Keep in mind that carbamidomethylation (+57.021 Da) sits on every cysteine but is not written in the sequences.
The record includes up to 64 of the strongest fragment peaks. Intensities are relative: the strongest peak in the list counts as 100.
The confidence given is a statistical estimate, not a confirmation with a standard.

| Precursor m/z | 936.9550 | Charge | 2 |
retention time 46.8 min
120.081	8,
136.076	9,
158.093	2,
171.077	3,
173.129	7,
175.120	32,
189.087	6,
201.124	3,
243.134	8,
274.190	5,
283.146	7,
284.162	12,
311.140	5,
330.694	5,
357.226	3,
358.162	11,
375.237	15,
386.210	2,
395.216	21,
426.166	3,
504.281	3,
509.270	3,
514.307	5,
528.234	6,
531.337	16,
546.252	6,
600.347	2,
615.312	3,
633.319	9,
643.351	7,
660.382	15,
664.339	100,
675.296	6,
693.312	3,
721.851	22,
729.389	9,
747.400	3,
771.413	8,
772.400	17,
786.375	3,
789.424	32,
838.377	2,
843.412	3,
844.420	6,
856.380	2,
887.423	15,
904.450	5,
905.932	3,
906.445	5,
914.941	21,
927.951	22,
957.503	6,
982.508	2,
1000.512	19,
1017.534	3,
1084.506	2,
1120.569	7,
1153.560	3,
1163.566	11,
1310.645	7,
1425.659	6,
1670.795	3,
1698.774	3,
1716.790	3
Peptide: TSLEDFYLDEERTVR
Certainty: near certain, 99%
Mods: none
Formula: C81H125N21O30
Monoisotopic mass: 1871.8901 Da
Explained intensity: 79%
Source protein: Pigment epithelium-derived factor (SERPINF1, P36955)
Position in protein: 226-240
Species: Homo sapiens
Order not shown by the fragments: T1-S2
Annotation: imm F at 120.081 | imm Y at 136.076 | y1-NH3 at 158.093 | b2-H2O at 171.077 | SL-CO internal at 173.129 | y1 at 175.120 | b2 at 189.087 | SL internal at 201.124 | LE internal at 243.134 | y2 at 274.190 | FY-CO internal at 283.146 | b3-H2O at 284.162 | FY internal at 311.140 | y3-H2O at 357.226 | LED internal at 358.162 | y3 at 375.237 | DFY internal at 426.166 | y8++ at 509.270 | y4-NH3 at 514.307 | b5-H2O at 528.234 | y4 at 531.337 | y5-NH3 at 643.351 | y5 at 660.382 | y10++ at 664.339 | b6-H2O at 675.296 | b6 at 693.312 | y11++ at 721.851 | y6-H2O at 771.413 | y6-NH3 at 772.400 | y12++ at 786.375 | y6 at 789.424 | b7 at 856.380 | y7-NH3 at 887.423 | y7 at 904.450 | p-H2O++ at 927.951 | y8-NH3 at 1000.512 | y8 at 1017.534 | y9-NH3 at 1163.566 | y10-NH3 at 1310.645 | y11-NH3 at 1425.659 | a14 at 1670.795 | b14 at 1698.774

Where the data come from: The sample was obtained from Homo sapiens. Peptides were produced with trypsin as the protease. Fragmentation | HCD.